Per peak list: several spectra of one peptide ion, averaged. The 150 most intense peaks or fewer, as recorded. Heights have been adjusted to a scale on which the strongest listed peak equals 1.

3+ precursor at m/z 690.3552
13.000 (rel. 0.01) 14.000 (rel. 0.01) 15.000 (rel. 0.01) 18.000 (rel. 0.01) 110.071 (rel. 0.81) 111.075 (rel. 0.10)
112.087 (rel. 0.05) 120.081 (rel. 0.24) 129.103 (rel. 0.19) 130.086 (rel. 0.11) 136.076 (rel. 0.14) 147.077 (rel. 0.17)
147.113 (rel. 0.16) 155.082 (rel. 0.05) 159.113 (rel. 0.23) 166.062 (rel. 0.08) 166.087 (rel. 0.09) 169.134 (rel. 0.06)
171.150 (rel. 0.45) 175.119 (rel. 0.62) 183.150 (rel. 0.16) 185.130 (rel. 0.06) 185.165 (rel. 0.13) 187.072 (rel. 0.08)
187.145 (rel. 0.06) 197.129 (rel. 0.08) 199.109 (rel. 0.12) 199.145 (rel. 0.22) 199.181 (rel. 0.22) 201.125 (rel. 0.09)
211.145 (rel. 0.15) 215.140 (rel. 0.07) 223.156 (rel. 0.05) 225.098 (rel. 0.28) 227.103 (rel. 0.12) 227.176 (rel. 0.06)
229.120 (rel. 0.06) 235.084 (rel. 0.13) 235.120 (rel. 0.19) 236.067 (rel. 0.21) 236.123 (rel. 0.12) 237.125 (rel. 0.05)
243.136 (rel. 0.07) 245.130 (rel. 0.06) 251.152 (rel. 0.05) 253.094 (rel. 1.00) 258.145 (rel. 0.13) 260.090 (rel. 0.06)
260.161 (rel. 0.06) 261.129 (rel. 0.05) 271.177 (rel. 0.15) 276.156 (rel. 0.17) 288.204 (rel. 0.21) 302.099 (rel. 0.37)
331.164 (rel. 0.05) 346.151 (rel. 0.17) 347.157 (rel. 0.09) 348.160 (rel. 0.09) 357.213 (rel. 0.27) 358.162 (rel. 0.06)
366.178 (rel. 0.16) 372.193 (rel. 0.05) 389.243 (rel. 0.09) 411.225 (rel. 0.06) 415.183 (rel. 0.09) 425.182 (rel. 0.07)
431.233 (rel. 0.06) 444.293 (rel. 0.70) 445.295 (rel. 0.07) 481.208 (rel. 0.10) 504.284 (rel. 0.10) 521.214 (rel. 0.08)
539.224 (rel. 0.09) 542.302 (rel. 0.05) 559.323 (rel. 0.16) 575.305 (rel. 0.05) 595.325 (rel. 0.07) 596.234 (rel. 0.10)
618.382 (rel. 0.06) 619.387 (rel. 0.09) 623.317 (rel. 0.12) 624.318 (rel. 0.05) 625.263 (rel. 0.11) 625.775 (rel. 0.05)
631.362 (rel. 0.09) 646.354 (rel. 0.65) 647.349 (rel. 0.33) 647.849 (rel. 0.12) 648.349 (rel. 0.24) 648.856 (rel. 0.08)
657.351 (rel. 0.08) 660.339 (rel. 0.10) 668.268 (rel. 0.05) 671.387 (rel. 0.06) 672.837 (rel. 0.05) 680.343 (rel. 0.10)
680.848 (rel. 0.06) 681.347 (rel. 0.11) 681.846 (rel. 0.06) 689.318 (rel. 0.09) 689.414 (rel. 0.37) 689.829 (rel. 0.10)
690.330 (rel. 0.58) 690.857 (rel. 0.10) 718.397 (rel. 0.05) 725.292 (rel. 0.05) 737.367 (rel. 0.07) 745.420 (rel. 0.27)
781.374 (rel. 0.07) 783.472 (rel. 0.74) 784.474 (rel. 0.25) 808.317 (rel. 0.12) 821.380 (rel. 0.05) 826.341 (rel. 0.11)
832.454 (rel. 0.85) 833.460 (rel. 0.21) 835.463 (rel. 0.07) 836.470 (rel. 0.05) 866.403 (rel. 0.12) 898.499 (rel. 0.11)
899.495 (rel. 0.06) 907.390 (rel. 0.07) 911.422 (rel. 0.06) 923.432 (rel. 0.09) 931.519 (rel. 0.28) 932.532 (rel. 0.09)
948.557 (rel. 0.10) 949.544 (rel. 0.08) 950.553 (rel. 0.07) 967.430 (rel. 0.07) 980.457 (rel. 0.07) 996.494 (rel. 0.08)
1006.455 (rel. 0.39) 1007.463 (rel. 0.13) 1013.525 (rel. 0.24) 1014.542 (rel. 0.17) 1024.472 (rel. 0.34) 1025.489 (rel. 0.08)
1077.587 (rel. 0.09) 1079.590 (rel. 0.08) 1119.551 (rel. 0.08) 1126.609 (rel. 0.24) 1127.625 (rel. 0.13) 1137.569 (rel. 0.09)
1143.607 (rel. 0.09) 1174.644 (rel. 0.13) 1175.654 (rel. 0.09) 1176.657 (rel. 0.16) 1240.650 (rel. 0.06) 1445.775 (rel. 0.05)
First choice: VVSEAHN(deam)EGTIVSVSDGVIR (near certain)
Modified residues: deamidation on N7
Calculated monoisotopic mass: 2068.0437 Da
Matched intensity: 32%
Residues the ladder does not order: S3-H6, N7-I11, G17-V18
What each peak is: 175.119 y1; 288.204 y2; 444.293 y4; 559.323 y5; 646.354 y6; 745.420 y7; 832.454 y8; 931.519 y9; 624.318 y18+++; 199.145 b2; 623.317 b6; 271.177 y2-NH3; 171.150 a2; 595.325 a6; 260.090 internal SDG; 302.099 internal N(deam)EG; 425.182 internal SEAH; 110.071 immonium H; 112.087 immonium R-NH3; 111.075 immonium H 13C; 445.295 y4 13C; 647.349 y6 13C; 648.349 y6 13C2; 833.460 y8 13C; 932.532 y9 13C

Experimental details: Organism(s): Escherichia coli. Fragmentation was done with HCD.